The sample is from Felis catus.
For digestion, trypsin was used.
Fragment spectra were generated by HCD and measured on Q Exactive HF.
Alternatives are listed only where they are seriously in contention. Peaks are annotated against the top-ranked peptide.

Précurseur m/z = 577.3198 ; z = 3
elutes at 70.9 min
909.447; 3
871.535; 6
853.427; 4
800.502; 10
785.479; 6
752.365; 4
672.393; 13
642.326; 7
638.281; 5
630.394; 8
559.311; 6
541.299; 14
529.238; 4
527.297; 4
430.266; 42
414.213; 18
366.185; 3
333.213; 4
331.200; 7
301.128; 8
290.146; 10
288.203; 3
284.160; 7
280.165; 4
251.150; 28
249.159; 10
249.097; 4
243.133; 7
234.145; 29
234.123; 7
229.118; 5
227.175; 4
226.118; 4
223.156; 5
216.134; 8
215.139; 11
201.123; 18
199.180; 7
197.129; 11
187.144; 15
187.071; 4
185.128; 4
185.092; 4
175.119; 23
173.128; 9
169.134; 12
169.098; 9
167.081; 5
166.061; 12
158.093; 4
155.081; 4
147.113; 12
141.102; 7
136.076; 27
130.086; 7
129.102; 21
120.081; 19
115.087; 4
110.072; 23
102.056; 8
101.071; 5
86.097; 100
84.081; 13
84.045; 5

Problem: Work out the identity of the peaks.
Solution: {"147.113": "y1 +K", "234.145": "y2 +S", "333.213": "y3 +V", "430.266": "y4 +P", "559.311": "y5 +E", "672.393": "y6 +I", "785.479": "y7 +L", "251.150": "b2 +IH", "414.213": "b3 +Y", "527.297": "b4 +L", "642.326": "b5 +D", "129.102": "y1-18", "130.086": "y1-17", "216.134": "y2-18", "541.299": "y5-18", "223.156": "a2", "169.134": "internal PV-28", "187.144": "internal TL-28", "197.129": "internal PV", "199.180": "internal LI-28", "201.123": "internal LD-28", "215.139": "internal TL", "227.175": "internal LI", "229.118": "internal LD", "243.133": "internal IE", "284.160": "internal PVS", "301.128": "internal HY", "529.238": "internal HYLD", "84.045": "imm E-18", "84.081": "imm K-17", "86.097": "imm L/I", "102.056": "imm E", "110.072": "imm H", "136.076": "imm Y"}

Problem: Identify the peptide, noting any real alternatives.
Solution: IHYLDTTTLIEPVSK
Confidence in the match: 0.99